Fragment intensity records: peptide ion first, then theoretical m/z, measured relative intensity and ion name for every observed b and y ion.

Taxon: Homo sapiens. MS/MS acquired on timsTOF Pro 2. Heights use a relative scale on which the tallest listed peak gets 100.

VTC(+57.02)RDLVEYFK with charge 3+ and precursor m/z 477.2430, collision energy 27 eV
586.287	89	y4
615.303	100	y9 2+
665.827	13	y10 2+
685.356	68	y5
745.366	84	b6
798.440	58	y6

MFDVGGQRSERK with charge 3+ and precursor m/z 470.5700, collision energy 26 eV
394.143	20	b3
430.738	28	y7 2+
459.249	62	y8 2+
508.783	27	y9 2+
566.297	100	y10 2+
639.831	97	y11 2+

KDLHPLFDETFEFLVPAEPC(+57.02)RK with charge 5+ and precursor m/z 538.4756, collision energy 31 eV
244.129	46	b2
380.692	5	y6 2+
429.219	52	y7 2+
463.245	51	y3
478.753	70	y8 2+
483.756	68	b8 2+
494.272	96	b4
548.277	39	b9 2+
560.297	46	y4
598.801	17	b10 2+
608.829	39	y10 2+
673.350	43	y11 2+
689.340	32	y5
704.409	45	b6
760.377	66	y6
857.430	100	y7
866.933	31	b14 2+
956.498	30	y8
966.504	25	b8
1095.547	23	b9
1193.575	19	b20 2+

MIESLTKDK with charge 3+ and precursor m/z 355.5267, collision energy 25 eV
245.132	34	b2
262.140	55	y2
390.235	44	y3
402.220	31	b7 2+
461.206	10	b4
467.266	63	y8 2+
491.282	100	y4
604.366	46	y5
675.338	29	b6
691.398	80	y6
803.433	21	b7
820.441	37	y7

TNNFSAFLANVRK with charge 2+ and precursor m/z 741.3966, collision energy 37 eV
216.098	29	b2
330.141	55	b3
402.282	40	y3
477.209	44	b4
516.325	67	y4
564.241	41	b5
587.362	39	y5
635.278	43	b6
700.446	52	y6
782.347	47	b7
847.515	40	y7
895.431	23	b8
918.552	37	y8
1005.584	100	y9
1152.652	40	y10
1266.695	16	y11
1335.680	40	b12